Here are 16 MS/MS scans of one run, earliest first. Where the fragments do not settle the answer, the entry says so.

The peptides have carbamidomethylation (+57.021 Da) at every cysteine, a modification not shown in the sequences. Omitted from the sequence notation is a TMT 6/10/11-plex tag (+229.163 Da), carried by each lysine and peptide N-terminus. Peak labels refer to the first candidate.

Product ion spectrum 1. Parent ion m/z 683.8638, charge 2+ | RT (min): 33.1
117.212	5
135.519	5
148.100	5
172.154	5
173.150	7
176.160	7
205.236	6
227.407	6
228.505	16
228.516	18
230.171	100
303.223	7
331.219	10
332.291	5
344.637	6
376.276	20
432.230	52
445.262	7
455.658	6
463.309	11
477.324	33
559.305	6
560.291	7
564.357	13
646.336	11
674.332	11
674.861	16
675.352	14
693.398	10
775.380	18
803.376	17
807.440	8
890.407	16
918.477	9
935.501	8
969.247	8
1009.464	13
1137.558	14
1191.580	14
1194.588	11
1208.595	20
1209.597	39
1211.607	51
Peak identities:
230.171 → cleaved tag
376.276 → y1
432.230 → b2
463.309 → y2
560.291 → b3
564.357 → y3
646.336 → a4
674.332 → b4
674.861 → precursor-H2O++
675.352 → precursor-NH3++
693.398 → y4
775.380 → a5
803.376 → b5
807.440 → y5
918.477 → y6-NH3
935.501 → y6
Putative peptide: SDQNETSK
Est. probability: 0.90
Theoretical neutral mass: 1365.7142 Da
Protein: 25S rRNA (adenine(645)-N(1))-methyltransferase (RRP8, P38961)
Residues: 78-85
Taxon: Saccharomyces cerevisiae
Order not shown by the fragments: S1-D2

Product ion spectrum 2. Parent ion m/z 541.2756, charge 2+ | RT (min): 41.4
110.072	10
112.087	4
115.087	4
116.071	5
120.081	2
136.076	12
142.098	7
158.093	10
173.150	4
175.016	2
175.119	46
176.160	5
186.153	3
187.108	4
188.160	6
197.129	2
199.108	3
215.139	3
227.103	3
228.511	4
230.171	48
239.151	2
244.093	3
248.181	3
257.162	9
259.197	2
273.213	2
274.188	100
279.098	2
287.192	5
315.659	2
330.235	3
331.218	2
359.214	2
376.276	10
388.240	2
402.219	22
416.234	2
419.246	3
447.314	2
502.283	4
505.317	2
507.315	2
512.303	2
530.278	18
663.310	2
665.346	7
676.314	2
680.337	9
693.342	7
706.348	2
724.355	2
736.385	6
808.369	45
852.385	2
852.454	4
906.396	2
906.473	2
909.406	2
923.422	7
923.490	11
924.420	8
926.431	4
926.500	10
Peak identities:
112.087 → imm(R-NH3)
136.076 → imm(Y)
158.093 → y1-NH3
175.119 → y1
230.171 → cleaved tag
244.093 → int DQ
257.162 → y2-NH3
259.197 → a1
274.188 → y2
279.098 → int YD
287.192 → b1
402.219 → b2
502.283 → a3
530.278 → b3
663.310 → y5-NH3
665.346 → a4
676.314 → b4-NH3
680.337 → y5
693.342 → b4
808.369 → b5
Putative peptide: GDQYDVR
Est. probability: 0.80

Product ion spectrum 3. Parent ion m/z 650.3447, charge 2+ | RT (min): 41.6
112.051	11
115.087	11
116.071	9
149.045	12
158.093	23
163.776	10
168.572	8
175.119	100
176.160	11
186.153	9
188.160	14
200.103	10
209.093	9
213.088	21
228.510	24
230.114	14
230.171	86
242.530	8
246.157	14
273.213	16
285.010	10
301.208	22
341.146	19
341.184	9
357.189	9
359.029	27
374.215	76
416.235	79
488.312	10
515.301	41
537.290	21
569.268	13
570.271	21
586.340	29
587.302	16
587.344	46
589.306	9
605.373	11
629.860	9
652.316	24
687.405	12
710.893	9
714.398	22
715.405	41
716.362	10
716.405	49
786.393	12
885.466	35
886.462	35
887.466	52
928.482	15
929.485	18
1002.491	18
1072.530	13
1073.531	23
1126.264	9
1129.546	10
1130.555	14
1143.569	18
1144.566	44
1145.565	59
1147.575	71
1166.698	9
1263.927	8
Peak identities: no assignments
Putative peptide: no peptide assigned

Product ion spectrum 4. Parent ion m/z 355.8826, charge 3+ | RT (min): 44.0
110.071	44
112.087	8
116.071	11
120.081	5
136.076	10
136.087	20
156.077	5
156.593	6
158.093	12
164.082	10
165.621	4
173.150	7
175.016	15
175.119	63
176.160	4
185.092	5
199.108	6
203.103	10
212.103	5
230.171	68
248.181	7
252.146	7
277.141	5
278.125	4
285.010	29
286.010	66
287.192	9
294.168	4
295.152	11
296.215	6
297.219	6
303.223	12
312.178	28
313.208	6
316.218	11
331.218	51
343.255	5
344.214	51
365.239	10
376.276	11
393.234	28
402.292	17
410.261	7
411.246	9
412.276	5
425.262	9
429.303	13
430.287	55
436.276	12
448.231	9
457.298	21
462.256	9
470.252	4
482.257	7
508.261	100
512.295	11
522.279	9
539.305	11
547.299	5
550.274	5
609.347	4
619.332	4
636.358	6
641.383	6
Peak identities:
110.071 → imm(H)
112.087 → imm(R-NH3)
156.593 → y2++
158.093 → y1-NH3
175.119 → y1
230.171 → cleaved tag
294.168 → y2-H2O
295.152 → y2-NH3
303.223 → a1
312.178 → y2
331.218 → b1
402.292 → a2
412.276 → b2-H2O
425.262 → y3
430.287 → b2
522.279 → y4-NH3
539.305 → y4
619.332 → y5-NH3
636.358 → y5
641.383 → b4
Putative peptide: TVPNLHR
Est. probability: 0.95
Theoretical neutral mass: 1064.6294 Da
Order not shown by the fragments: none

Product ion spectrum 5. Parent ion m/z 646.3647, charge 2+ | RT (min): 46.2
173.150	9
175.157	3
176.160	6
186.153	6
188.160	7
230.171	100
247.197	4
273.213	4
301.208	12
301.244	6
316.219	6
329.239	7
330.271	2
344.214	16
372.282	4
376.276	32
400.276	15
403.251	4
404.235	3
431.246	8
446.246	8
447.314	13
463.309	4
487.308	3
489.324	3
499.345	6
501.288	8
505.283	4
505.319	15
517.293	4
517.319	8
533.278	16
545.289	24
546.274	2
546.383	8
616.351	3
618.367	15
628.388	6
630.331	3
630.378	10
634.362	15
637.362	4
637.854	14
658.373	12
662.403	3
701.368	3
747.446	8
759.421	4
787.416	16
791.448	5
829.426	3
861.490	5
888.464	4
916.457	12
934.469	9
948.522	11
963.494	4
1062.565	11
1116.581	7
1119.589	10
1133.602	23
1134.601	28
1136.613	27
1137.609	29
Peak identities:
230.171 → cleaved tag
316.219 → a1
344.214 → b1
376.276 → y1
403.251 → a2
431.246 → b2
487.308 → y2-H2O
505.319 → y2
517.293 → a3
545.289 → b3
616.351 → y3-H2O
630.378 → a4
634.362 → y3
637.362 → precursor-H2O++
637.854 → precursor-NH3++
658.373 → b4
747.446 → y4
759.421 → a5
787.416 → b5
861.490 → y5
888.464 → a6
916.457 → b6
948.522 → y6
Putative peptide: NSNIEEK
Est. probability: 0.95
Theoretical neutral mass: 1290.7185 Da
Protein: Nucleolar complex protein 2 (NOC2, P39744)
Residues: 159-165
Taxon: Saccharomyces cerevisiae
Order not shown by the fragments: none

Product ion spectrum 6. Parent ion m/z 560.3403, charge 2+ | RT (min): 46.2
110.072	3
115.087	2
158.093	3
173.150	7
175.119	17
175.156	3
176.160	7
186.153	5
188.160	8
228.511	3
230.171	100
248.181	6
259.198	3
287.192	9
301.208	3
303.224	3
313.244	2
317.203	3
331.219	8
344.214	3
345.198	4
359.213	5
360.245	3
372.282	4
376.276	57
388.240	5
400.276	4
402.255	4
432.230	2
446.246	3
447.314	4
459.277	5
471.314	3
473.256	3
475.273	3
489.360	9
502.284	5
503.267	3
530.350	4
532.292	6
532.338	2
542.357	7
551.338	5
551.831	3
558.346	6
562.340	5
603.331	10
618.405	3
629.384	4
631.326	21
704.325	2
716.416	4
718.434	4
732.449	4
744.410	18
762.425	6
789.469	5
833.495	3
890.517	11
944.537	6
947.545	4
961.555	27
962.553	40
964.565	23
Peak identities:
230.171 → cleaved tag
303.224 → a1
331.219 → b1
376.276 → y1
402.255 → b2
459.277 → b3
530.350 → a4
551.338 → precursor-H2O++
551.831 → precursor-NH3++
558.346 → b4
562.340 → y3
629.384 → b5
716.416 → a6
718.434 → y5
744.410 → b6
789.469 → y6
Putative peptide: TAGVADK
Est. probability: 0.75

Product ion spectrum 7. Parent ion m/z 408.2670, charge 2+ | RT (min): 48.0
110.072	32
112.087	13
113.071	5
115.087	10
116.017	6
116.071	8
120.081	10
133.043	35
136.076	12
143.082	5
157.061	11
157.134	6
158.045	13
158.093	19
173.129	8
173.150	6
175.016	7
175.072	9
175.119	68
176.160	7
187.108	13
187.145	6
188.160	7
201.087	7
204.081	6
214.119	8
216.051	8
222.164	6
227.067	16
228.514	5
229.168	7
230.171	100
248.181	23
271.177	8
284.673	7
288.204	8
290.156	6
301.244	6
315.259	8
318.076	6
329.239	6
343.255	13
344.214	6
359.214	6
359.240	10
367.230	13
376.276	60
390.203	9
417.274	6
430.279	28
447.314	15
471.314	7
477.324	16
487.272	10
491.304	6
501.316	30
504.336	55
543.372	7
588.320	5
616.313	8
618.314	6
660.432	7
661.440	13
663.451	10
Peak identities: no assignments
Putative peptide: no confident match

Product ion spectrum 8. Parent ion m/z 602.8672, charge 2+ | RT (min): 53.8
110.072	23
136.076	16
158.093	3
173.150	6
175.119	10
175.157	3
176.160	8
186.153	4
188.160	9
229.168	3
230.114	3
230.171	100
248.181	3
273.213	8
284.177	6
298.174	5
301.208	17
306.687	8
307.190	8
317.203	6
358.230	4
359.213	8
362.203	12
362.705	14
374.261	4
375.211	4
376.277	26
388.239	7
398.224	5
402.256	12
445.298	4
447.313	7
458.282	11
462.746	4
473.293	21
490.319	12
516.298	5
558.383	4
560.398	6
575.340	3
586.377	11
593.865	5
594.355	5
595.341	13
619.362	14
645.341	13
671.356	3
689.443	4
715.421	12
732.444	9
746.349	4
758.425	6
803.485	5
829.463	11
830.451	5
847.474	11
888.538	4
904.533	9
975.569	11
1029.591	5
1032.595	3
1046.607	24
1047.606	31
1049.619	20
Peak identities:
230.171 → cleaved tag
317.203 → b1
376.277 → y1
388.239 → b2
447.313 → y2
516.298 → b3
560.398 → y3
593.865 → precursor-H2O++
594.355 → precursor-NH3++
645.341 → b4
689.443 → y4
758.425 → b5
829.463 → b6
888.538 → y6
Putative peptide: SAQELAK
Est. probability: 0.80

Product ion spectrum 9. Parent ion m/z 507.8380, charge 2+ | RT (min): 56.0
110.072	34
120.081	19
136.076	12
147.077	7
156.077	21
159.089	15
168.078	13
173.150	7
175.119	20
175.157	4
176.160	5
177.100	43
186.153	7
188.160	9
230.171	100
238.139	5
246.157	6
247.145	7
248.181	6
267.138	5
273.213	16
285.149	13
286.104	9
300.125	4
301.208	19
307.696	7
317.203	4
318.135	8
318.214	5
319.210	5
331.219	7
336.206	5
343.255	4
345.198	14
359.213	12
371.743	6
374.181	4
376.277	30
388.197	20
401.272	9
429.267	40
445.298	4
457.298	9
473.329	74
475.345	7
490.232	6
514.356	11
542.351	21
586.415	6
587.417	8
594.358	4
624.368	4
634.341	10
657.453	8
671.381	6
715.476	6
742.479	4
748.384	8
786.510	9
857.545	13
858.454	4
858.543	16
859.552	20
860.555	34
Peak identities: no assignments
Putative peptide: unassigned

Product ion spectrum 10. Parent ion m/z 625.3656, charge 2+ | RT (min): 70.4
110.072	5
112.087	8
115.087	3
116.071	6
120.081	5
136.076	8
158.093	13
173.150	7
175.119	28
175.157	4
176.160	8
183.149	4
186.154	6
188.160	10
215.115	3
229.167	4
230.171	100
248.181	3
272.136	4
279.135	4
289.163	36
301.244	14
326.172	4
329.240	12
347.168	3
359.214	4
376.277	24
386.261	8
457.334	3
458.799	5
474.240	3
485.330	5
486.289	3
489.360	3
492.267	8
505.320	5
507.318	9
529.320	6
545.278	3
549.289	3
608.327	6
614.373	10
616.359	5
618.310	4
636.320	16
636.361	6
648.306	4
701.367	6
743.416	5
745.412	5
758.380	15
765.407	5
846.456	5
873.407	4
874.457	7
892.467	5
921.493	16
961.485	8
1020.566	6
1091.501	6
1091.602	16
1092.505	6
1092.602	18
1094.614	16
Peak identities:
230.171 → cleaved tag
301.244 → a1
329.240 → b1
376.277 → y1
386.261 → b2
457.334 → a3
485.330 → b3
505.320 → y2
614.373 → b4
616.359 → precursor-H2O++
636.361 → y3
745.412 → b5
765.407 → y4
846.456 → y5-H2O
874.457 → b6
921.493 → y6
Putative peptide: VGVEMEK
Est. probability: 0.85
Theoretical neutral mass: 1248.7154 Da
Protein: CCA tRNA nucleotidyltransferase, mitochondrial (CCA1, P21269)
Residues: 261-267
Taxon: Saccharomyces cerevisiae
Order not shown by the fragments: none

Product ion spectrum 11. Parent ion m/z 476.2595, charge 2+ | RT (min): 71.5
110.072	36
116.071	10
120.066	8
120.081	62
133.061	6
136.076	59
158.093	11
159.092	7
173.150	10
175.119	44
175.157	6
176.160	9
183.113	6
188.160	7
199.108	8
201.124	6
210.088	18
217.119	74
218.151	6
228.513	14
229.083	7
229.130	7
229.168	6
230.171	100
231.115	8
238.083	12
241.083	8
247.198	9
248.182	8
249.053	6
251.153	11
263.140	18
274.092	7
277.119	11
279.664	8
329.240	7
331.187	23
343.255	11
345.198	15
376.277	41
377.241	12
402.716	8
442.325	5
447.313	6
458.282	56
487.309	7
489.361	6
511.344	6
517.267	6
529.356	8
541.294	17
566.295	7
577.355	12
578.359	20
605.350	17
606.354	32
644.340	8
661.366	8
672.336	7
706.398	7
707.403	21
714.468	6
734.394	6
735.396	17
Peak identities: no assignments
Putative peptide: not identified

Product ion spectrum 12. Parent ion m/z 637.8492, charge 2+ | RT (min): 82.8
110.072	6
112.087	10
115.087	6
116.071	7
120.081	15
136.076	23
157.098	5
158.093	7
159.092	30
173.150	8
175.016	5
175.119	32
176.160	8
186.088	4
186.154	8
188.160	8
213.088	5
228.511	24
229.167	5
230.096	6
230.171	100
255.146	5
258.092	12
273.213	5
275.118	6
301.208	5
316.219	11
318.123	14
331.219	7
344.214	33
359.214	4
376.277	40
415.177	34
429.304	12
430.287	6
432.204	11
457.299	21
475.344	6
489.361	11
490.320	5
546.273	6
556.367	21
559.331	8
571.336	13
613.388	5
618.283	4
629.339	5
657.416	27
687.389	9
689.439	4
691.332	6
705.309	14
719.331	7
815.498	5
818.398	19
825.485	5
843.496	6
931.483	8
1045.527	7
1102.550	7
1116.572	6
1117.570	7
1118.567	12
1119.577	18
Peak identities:
112.087 → imm(R-NH3)
158.093 → y1-NH3
159.092 → imm(W)
175.119 → y1
230.171 → cleaved tag
316.219 → a1
318.123 → y2-NH3
344.214 → b1
415.177 → y3-NH3
429.304 → a2
432.204 → y3
457.299 → b2
556.367 → b3
618.283 → y4
629.339 → precursor-NH3++
657.416 → b4
719.331 → y5
815.498 → a5
818.398 → y6
825.485 → b5-H2O
843.496 → b5
931.483 → y7
Putative peptide: NIVTWPCR
Est. probability: 0.95
Theoretical neutral mass: 1273.6804 Da
Protein: Probable ERAD-associated E3 ubiquitin-protein ligase ASI1 (ASI3, P53983)
Residues: 633-640
Taxon: Saccharomyces cerevisiae
Order not shown by the fragments: P6-C7

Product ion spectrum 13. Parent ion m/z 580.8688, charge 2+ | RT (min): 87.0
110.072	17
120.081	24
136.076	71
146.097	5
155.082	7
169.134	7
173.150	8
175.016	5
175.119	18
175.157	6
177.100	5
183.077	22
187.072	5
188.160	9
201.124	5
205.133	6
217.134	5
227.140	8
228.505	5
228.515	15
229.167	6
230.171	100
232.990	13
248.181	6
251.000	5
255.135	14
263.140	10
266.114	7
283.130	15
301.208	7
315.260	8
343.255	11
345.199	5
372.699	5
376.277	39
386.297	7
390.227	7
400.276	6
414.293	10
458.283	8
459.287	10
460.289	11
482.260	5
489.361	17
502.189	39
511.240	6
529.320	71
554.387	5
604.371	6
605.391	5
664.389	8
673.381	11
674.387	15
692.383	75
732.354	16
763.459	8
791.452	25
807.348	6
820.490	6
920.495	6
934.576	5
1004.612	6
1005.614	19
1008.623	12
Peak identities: no assignments
Putative peptide: no reliable match

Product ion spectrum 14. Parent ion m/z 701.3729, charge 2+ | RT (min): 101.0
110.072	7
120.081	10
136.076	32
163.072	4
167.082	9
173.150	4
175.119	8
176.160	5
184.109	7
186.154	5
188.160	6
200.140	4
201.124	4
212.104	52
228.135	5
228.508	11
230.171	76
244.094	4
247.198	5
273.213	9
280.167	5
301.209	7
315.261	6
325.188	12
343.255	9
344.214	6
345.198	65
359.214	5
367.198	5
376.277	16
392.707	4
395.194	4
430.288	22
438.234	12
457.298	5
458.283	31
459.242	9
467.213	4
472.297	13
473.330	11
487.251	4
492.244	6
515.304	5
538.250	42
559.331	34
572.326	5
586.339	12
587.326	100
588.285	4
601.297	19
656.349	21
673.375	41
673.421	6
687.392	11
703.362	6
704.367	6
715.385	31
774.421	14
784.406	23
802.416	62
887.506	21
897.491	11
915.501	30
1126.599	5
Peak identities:
163.072 → y2
230.171 → cleaved tag
315.261 → a1
325.188 → int LPN
343.255 → b1
472.297 → b2
487.251 → y5
586.339 → b3
687.392 → a4
715.385 → b4
774.421 → a5
784.406 → b5-H2O
802.416 → b5
887.506 → a6
897.491 → b6-H2O
915.501 → b6
1126.599 → b8
Putative peptide: LENESLPNLSG
Est. probability: 0.90
Theoretical neutral mass: 1400.7350 Da
Protein: Protein TRI1 (TRI1, Q05024)
Residues: 216-226
Taxon: Saccharomyces cerevisiae
Order not shown by the fragments: P7-N8, S10-G11

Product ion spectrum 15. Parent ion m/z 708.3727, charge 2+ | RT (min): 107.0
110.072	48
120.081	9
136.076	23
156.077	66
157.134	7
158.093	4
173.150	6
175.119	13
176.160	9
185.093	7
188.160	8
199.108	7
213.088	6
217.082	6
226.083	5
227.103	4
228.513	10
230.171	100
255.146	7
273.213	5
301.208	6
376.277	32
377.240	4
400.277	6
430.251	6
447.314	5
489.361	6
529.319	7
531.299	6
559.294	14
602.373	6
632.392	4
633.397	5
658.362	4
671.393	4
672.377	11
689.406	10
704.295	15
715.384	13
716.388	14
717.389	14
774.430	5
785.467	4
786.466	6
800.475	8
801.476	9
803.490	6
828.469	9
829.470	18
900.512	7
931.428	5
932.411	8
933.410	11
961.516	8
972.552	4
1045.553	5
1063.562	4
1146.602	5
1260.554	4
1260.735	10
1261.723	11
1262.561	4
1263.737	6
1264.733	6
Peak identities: no assignments
Putative peptide: unassigned

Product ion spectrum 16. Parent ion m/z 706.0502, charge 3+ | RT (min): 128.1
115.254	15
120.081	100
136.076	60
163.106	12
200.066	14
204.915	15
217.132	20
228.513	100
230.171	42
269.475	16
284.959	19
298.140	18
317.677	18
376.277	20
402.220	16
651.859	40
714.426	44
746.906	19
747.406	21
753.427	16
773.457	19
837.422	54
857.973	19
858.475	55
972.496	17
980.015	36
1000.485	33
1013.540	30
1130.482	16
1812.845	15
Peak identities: no assignments
Putative peptide: unassigned

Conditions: Organism: Saccharomyces cerevisiae. Conditions of this sample: strain: BY4743 (diploid); material: isolated nuclei. Digestion: trypsin. MS/MS acquired on Q Exactive.